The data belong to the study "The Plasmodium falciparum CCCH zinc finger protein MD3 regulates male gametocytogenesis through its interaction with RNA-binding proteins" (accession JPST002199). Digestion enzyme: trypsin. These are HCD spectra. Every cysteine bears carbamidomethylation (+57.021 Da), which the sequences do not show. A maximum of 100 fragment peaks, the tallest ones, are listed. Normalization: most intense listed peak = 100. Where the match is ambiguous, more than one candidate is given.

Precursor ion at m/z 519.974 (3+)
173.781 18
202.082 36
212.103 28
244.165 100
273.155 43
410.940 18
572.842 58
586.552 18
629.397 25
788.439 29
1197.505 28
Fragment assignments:
244.165	y2+
572.842	y10++
202.082	b3+
212.103	internal-PN
629.397	y11++
Rank 1: SGGVLPNIHNVLLPK
Match confidence: probable, 90%
Other contenders: none in contention
Elemental formula: C71H120N20O19 | Theoretical neutral mass: 1556.9039 Da | Share of listed intensity explained: 62% | Backbone bonds with an ion: 4 of 14 | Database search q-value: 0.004 | Observed mass: 1556.900 Da | Residues whose order the peaks leave open: S1-G3, P6-L13, P14-K15